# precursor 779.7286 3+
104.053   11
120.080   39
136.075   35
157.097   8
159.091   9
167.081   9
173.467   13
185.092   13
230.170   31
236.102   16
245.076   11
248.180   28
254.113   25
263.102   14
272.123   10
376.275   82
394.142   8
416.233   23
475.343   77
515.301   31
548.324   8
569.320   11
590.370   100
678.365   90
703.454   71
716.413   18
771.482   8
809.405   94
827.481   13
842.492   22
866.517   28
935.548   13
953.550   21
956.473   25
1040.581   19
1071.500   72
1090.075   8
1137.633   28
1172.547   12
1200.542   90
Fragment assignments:
mz,ion
376.275,y1
475.343,y2
590.370,y3
703.454,y4
866.517,y5
953.550,y6
1040.581,y7
1137.633,y8
569.320,y8(2+)
416.233,b2
515.301,b3
678.365,b4
809.405,b5
956.473,b6
1071.500,b7
1200.542,b8
1172.547,a8
157.097,internal PS-28
167.081,internal PS-18
185.092,internal PS
245.076,internal DE
254.113,internal PSS-18
263.102,internal FD
272.123,internal PSS
394.142,internal MFD
104.053,imm M
120.080,imm F
136.075,imm Y
230.170,cleaved tag
Interpretation: [+229.1629]-ADVYMFDEPSSYLDVK[+229.1629] (prob. 99%)
Modified residues: a TMT 6/10/11-plex tag on the N-terminus and a TMT 6/10/11-plex tag on K16
Theoretical neutral mass: 2336.1652 Da
Precursor mass error: -0.5 ppm
Backbone bonds with an ion: 14 of 15
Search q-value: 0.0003
Source protein: Translation initiation factor RLI1 (RLI1, G0SEV9)
Position in protein: 238-253
Species: Chaetomium thermophilum
Measured neutral mass: 2336.164 Da
Order taken from the database: A1-D2

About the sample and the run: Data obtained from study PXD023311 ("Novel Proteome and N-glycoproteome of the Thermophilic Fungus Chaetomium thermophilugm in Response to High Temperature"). Biological source: Thermochaetoides thermophila. The peptides result from digestion with trypsin. The instrument in this experiment was Q Exactive Plus; ions were fragmented by HCD.